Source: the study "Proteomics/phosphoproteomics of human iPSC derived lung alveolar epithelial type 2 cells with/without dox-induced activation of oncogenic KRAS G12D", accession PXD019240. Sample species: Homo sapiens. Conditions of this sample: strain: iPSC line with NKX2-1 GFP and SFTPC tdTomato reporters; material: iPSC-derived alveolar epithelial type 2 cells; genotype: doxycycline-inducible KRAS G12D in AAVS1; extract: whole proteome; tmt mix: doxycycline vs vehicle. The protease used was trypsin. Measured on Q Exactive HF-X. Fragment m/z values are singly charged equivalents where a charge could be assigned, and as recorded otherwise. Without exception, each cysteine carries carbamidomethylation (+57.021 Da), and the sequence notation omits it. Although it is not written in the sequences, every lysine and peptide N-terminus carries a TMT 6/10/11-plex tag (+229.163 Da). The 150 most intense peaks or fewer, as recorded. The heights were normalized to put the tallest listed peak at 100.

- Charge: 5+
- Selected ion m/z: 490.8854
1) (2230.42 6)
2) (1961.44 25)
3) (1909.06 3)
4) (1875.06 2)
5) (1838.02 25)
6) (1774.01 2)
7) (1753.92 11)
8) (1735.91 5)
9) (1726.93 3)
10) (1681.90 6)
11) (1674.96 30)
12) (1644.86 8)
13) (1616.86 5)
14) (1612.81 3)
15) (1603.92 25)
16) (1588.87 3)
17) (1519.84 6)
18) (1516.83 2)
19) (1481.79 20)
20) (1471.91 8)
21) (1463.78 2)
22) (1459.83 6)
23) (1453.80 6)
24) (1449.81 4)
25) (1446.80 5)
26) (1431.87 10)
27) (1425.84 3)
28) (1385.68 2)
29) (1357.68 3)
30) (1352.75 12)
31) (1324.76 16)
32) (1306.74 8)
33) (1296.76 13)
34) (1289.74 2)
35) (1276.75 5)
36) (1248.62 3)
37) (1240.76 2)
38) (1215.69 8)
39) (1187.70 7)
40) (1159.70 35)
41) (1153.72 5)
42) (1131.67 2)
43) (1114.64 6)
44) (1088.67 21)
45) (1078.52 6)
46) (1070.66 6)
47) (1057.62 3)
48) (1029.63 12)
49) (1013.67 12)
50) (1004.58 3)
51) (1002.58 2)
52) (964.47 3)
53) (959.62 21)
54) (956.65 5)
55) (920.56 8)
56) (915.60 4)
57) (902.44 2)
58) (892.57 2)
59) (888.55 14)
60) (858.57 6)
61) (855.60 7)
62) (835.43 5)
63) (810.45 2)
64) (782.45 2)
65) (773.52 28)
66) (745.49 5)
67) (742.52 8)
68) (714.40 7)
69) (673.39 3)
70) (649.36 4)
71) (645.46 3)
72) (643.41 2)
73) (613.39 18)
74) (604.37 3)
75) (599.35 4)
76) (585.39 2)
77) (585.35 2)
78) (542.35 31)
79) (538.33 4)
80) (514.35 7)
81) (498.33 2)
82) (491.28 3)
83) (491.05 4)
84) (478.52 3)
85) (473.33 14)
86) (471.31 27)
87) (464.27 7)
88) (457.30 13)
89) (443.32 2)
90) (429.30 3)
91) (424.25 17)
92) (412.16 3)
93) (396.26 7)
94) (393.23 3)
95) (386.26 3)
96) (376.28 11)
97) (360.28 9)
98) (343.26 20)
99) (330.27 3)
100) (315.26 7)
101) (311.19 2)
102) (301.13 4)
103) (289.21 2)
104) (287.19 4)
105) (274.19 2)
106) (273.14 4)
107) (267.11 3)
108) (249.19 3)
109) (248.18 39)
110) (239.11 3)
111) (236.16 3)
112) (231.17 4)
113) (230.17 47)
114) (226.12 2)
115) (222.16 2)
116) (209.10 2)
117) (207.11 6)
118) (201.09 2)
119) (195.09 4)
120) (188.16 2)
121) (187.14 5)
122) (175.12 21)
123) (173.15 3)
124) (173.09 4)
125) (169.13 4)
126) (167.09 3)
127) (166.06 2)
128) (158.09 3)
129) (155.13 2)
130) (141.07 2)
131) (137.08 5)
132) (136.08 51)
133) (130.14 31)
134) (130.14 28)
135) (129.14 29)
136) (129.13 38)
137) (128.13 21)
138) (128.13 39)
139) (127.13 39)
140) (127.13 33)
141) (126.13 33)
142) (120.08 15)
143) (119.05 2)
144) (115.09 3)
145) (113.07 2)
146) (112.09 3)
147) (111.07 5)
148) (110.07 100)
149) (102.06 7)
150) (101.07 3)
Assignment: LQAAYAGDKADDIQKR
Confidence: 0.99
Monoisotopic mass: 2449.3898 Da | Mass error: +0.4 ppm | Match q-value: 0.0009 | Source protein: Spectrin beta chain, non-erythrocytic 1 (SPTBN1, Q01082) | Organism: Homo sapiens | Precursor neutral mass: 2449.391 Da | Residues whose order the peaks leave open: G7-D8, K9-D11, I13-K15
Fragment annotation: y1 at 175.12, y4 at 773.52, y5 at 888.55, y8 at 1431.87, y10 at 1603.92, y11 at 1674.96, y12 at 1838.02, y13 at 1909.06, b1 at 343.26, b2 at 471.31, b3 at 542.35, b4 at 613.39, y1-NH3 at 158.09, y3-NH3 at 643.41, a1 at 315.26, a2 at 443.32, a3 at 514.35, a4 at 585.39, immonium Q at 101.07, immonium R-NH3 at 112.09, immonium Y at 136.08, intact tag at 230.17, reporter at 126.13, reporter at 127.13, reporter at 127.13, reporter at 128.13, reporter at 128.13, reporter at 129.13, reporter at 129.14, reporter at 130.14, reporter at 130.14, immonium Y iso1 at 137.08, intact tag iso1 at 231.17